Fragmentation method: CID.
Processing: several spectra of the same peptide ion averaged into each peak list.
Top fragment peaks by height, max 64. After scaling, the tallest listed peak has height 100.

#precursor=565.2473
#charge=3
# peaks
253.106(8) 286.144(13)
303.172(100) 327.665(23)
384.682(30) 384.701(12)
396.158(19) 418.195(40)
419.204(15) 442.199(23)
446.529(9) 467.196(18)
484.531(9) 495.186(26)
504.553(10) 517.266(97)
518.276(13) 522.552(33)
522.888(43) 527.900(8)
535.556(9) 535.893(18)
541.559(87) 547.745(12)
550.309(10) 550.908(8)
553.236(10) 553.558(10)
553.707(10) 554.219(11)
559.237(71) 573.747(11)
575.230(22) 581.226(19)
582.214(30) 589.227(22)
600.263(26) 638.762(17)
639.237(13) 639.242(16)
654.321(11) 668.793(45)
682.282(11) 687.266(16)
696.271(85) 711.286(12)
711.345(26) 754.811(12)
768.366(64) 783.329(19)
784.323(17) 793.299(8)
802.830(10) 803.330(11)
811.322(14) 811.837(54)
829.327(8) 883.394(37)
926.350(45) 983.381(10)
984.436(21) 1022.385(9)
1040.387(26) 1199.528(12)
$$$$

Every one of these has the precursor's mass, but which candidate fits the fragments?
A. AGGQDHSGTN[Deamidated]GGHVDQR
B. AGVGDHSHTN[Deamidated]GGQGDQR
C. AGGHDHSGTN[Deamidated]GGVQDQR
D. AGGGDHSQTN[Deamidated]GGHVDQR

D (AGGGDHSQTN[Deamidated]GGHVDQR). Matched ions (b and y): 21 for A, 7 for B, 8 for C and 26 for D.

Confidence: 99%
Annotation: 286.144 -> y(2)-NH3 | 303.172 -> y(2) | 327.665 -> y(5)++ | 384.682 -> y(7)++ | 418.195 -> y(3) | 419.204 -> y(3) isotope | 442.199 -> y(8)++ | 467.196 -> a(6) | 495.186 -> b(6) | 517.266 -> y(4) | 518.276 -> y(4) isotope | 522.552 -> y(15)+++ | 522.888 -> y(15)+++ isotope | 541.559 -> y(16)+++ | 547.745 -> y(10)-H2O++ | 554.219 -> a(7) | 559.237 -> precursor-H2O+++ | 582.214 -> b(7) | 589.227 -> b(13)++ | 600.263 -> y(11)++ | 638.762 -> b(14)++ | 654.321 -> y(5) | 668.793 -> y(12)++ | 687.266 -> b(15)-H2O++ | 696.271 -> b(15)++ | 711.345 -> y(6) | 754.811 -> y(14)++ | 768.366 -> y(7) | 783.329 -> y(15)++ | 793.299 -> b(9)-H2O | 802.830 -> y(16)-H2O++ | 803.330 -> y(16)-NH3++ | 811.322 -> b(9) | 811.837 -> y(16)++ | 883.394 -> y(8) | 926.350 -> b(10) | 983.381 -> b(11) | 984.436 -> y(9) | 1022.385 -> b(12)-H2O | 1040.387 -> b(12) | 1199.528 -> y(11)